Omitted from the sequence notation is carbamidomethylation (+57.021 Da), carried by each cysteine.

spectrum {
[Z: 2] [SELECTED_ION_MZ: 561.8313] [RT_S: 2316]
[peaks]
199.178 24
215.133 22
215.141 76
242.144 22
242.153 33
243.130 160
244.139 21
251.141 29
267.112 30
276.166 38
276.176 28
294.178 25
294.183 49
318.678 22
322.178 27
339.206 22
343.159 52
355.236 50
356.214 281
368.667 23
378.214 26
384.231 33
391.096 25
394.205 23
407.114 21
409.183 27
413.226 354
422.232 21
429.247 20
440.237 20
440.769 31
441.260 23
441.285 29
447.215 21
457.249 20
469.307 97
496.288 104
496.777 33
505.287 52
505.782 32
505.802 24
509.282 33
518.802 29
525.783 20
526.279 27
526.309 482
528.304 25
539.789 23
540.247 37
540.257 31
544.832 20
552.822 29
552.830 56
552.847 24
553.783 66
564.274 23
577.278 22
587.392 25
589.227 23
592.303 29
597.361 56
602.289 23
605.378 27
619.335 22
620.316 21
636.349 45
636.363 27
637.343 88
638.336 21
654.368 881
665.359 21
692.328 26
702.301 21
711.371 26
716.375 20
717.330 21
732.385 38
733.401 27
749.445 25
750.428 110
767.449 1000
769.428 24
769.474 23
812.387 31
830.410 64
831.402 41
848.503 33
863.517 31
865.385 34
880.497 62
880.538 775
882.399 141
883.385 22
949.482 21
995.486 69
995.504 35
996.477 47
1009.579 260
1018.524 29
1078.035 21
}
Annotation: y2+ +TR at 276.166, y3+ +H at 413.226, y4+ +I at 526.309, y5+ +Q at 654.368, y6+ +L at 767.449, y6++ at 384.231, y7+ +I at 880.538, y7++ at 440.769, y8+ +E at 1009.579, y8++ at 505.287, b2+ +LE at 243.130, b3+ +I at 356.214, b4+ +L at 469.307, b5+ +Q at 597.361, y4-NH3+ at 509.282, y5-H2O+ at 636.363, y5-NH3+ at 637.343, y5-H2O++ at 318.678, y6-H2O+ at 749.445, y6-NH3+ at 750.428, y7-NH3+ at 863.517, y8-H2O++ at 496.288, y8-NH3++ at 496.777, a2+ at 215.141, parent-H2O++ at 552.830, internal ILQ at 355.236
Rank 1: LEILQIHTR [0.99]
PTMs: none | Chemical formula: C50H87N15O14 | Theoretical neutral mass: 1121.6557 Da | Intensity explained: 70% | Backbone bonds with an ion: 7 of 8 | Measured neutral mass: 1121.648 Da | Order not fixed by the main ion series: T8-R9

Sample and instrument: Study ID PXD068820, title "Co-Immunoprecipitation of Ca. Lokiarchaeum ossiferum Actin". The specimen is from Candidatus Lokiarchaeum ossiferum. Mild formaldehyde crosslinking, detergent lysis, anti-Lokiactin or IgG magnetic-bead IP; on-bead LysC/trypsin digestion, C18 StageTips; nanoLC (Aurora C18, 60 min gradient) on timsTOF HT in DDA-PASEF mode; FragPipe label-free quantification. Recorded for this sample: material: formaldehyde-crosslinked cell lysate; treatment: anti-Lokiactin antibody pull-down; extract: immunoprecipitation, on-bead digest. For digestion, trypsin was used. Analysis was carried out on timsTOF HT.